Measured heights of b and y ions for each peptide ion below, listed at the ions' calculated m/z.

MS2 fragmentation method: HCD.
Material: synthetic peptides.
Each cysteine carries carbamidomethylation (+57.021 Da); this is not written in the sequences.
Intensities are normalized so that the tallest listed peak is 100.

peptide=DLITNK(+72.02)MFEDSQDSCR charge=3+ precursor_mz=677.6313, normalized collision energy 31
175.119/63 [y1]
229.118/100 [b2]
342.202/20 [b3]
379.208/11 [b6 2+]
443.250/6 [b4]
518.263/5 [b8 2+]
557.293/22 [b5]
757.409/34 [b6]
805.356/13 [b13 2+]
867.326/2 [y7]
888.450/25 [b7]
901.888/5 [y14 2+]

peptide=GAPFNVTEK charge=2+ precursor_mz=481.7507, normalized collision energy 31
129.066/11 [b2]
147.113/16 [y1]
226.119/1 [b3]
276.155/2 [y2]
377.203/6 [y3]
417.721/100 [y7 2+]
453.240/1 [y8 2+]
476.271/5 [y4]
487.230/1 [b5]
586.298/1 [b6]
590.314/17 [y5]
737.383/28 [y6]
834.436/12 [y7]

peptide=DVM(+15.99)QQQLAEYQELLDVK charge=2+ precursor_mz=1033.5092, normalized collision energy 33
147.113/43 [y1]
215.103/36 [b2]
246.181/62 [y2]
361.208/53 [y3]
362.138/83 [b3]
474.292/53 [y4]
490.197/33 [b4]
587.376/42 [y5]
618.255/36 [b5]
716.419/32 [y6]
746.314/22 [b6]
844.477/23 [y7]
859.398/16 [b7]
930.435/12 [b8]
1007.541/54 [y8]
1136.583/54 [y9]
1207.620/100 [y10]
1222.541/5 [b10]
1320.705/56 [y11]
1448.763/29 [y12]
1576.822/11 [y13]

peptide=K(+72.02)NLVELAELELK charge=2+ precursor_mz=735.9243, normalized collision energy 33
147.113/10 [y1]
260.197/19 [y2]
315.166/100 [b2]
389.239/13 [y3]
428.250/72 [b3]
485.266/2 [b8 2+]
502.324/19 [y4]
527.319/6 [b4]
631.366/13 [y5]
656.361/5 [b5]
702.403/25 [y6]
769.445/3 [b6]
815.487/21 [y7]
840.483/1 [b7]
944.530/57 [y8]
969.525/1 [b8]
1043.598/45 [y9]
1156.682/33 [y10]
1270.725/13 [y11]

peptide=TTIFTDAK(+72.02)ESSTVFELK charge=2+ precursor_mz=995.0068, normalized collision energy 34
147.113/59 [y1]
203.103/82 [b2]
260.197/62 [y2]
316.187/40 [b3]
389.239/33 [y3]
463.255/19 [b4]
536.308/100 [y4]
635.376/29 [y5]
679.330/6 [b6]
736.424/24 [y6]
823.456/42 [y7]
865.412/5 [b15 2+]
910.488/99 [y8]
1039.531/100 [y9]
1239.647/80 [y10]
1310.684/55 [y11]
1425.711/62 [y12]
1526.758/71 [y13]
1673.827/30 [y14]

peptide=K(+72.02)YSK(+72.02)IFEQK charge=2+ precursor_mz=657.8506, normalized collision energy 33
147.113/23 [y1]
275.171/24 [y2]
364.187/26 [b2]
404.214/13 [y3]
451.219/19 [b3]
551.282/51 [y4]
651.335/7 [b4]
664.366/18 [y5]
764.419/4 [b5]
864.483/14 [y6]
951.515/100 [y7]
1114.578/33 [y8]

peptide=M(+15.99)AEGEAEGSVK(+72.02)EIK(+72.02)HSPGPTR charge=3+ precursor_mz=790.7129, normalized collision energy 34
175.119/31 [y1]
219.080/28 [b2]
276.167/3 [y2]
348.122/14 [b3]
373.219/52 [y3]
430.241/4 [y4]
527.294/26 [y5]
614.326/26 [y6]
697.375/11 [y11 2+]
746.910/4 [y12 2+]
751.385/27 [y7]
790.426/100 [y13 2+]
818.936/17 [y14 2+]
883.458/10 [y15 2+]
918.976/17 [y16 2+]
951.501/23 [y8]
1012.008/12 [y18 2+]
1064.585/14 [y9]
1076.529/10 [y19 2+]
1193.627/17 [y10]
1393.743/15 [y11]
1636.865/6 [y14]